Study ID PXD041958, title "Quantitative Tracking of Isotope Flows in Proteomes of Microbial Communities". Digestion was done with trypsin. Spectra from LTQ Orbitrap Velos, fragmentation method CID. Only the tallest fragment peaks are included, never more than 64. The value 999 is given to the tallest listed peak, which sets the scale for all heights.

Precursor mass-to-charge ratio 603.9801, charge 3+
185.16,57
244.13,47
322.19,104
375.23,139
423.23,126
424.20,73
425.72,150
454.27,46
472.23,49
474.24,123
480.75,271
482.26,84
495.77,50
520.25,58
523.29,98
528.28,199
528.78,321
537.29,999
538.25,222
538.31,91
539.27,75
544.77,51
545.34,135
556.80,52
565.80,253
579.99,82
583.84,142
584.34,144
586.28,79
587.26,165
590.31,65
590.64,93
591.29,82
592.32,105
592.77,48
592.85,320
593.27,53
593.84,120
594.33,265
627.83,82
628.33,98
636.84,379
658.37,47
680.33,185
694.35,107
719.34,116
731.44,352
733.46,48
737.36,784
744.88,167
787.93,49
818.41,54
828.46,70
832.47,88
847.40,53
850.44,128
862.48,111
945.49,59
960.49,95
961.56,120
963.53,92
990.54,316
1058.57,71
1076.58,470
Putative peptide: FRDAGNSVILGAADTFR
Chance of being right: 99%
Modified residues: none; Molecular formula: C79H124N24O25; Monoisotopic mass: 1808.9169 Da; Precursor error: +0.8 ppm; Share of listed intensity explained: 53%; Bond coverage: 8 of 16; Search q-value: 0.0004
What each peak is:
  322.19 y2 +FR
  423.23 y3 +T
  680.33 y6 +AAD
  737.36 y7 +G
  850.44 y8 +L
  425.72 y8²⁺
  482.26 y9²⁺ +I
  847.40 b8
  424.20 b8²⁺
  960.49 b9 +I
  480.75 b9²⁺
  537.29 b10²⁺ +L
  565.80 b11²⁺ +G
  636.84 b13²⁺ +AA
  694.35 b14²⁺ +D
  744.88 b15²⁺ +T
  818.41 b16²⁺ +F
  520.25 y4-H2O
  591.29 y5-H2O
  719.34 y7-H2O
  472.23 b4-H2O
  528.28 b10-H2O²⁺
  528.78 b10-NH3²⁺
  556.80 b11-H2O²⁺
  592.32 b12-H2O²⁺
  627.83 b13-H2O²⁺
  628.33 b13-H2O²⁺+i